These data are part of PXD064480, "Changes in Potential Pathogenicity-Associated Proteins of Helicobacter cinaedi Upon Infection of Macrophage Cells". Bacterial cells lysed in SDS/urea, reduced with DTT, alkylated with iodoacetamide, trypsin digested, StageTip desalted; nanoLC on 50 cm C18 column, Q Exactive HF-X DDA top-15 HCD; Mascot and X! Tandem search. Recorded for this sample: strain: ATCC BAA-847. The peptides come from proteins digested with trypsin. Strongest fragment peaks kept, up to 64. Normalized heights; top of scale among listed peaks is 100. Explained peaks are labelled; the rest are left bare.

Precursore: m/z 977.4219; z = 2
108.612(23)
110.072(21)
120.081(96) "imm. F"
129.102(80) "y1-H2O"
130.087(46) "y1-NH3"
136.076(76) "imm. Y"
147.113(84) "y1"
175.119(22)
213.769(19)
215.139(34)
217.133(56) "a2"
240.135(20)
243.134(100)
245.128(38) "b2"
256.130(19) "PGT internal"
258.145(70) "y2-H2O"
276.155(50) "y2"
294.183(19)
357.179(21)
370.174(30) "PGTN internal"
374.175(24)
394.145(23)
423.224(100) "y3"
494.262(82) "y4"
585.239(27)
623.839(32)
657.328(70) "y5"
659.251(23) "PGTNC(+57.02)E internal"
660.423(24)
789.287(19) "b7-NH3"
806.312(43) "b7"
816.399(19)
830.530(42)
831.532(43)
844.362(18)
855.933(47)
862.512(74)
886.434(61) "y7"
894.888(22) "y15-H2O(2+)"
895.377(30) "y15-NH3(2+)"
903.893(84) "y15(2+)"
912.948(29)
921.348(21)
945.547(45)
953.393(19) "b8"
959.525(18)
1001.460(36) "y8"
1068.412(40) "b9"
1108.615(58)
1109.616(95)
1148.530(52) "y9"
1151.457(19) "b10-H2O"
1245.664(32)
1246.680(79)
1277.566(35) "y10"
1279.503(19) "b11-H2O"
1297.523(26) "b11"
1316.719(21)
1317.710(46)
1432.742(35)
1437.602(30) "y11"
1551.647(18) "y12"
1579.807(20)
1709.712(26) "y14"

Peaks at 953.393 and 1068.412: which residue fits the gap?
The separation is 115.019, consistent with aspartate (D) at residue mass 115.027.

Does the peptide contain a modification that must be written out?
Yes, it bears carbamidomethylation on C6.

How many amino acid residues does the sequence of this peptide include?
16 amino acid residues.

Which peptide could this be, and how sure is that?
FPGTNC(+57.02)EFDTQYAFEK (0.99)
Looks chimeric with: IEMFDAHYDAVRPIFK (2+, m/z 976.49): 243.134 b2; 294.183 y2; 374.175 b3; 660.423 y5; 830.530 y7; 844.362 b7; 1108.615 y9; 1316.719 y11